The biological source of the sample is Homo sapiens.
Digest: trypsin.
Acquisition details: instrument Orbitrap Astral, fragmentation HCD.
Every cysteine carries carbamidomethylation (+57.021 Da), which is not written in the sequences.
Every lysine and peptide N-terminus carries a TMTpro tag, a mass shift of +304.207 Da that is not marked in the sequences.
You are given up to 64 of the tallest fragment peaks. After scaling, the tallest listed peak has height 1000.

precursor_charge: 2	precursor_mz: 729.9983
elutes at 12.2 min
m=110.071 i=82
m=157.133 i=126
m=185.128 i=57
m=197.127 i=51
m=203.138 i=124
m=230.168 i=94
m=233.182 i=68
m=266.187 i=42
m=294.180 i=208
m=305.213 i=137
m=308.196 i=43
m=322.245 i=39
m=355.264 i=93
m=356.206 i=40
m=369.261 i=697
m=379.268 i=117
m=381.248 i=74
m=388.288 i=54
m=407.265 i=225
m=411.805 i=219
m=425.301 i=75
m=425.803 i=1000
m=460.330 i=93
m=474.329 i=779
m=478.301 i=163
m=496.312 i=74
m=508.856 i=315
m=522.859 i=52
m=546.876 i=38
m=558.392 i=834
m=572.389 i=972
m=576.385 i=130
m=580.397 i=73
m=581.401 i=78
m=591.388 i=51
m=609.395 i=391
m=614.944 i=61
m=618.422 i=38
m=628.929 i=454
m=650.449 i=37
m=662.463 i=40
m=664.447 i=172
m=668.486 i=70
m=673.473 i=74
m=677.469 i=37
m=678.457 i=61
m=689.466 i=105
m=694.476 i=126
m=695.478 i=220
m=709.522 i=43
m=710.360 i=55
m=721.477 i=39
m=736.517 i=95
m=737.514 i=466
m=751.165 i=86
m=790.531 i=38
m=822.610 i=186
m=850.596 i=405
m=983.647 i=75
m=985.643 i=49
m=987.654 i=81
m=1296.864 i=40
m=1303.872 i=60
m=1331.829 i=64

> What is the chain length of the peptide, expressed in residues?
The peptide is 8 residues long.

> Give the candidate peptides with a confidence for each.
KLPPVLAI (prob. 99%)

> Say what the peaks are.
m/z 203.138: y2
m/z 609.395: y6
m/z 737.514: b1
m/z 850.596: b2
m/z 522.859: b4^2
m/z 572.389: b5^2
m/z 628.929: b6^2
m/z 664.447: b7^2
m/z 185.128: y2-H2O
m/z 709.522: a1
m/z 822.610: a2
m/z 721.477: p-NH3^2
m/z 294.180: internal PPV
m/z 308.196: internal LPP
m/z 381.248: internal PVLA
m/z 407.265: internal LPPV
m/z 478.301: internal PPVLA
m/z 305.213: whole tag

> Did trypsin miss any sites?
Missed cleavages: 1; C-terminal to K1.

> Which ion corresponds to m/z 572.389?
At m/z 572.389: b5^2, corresponding to the first 5 residues (KLPPV), charge 2+.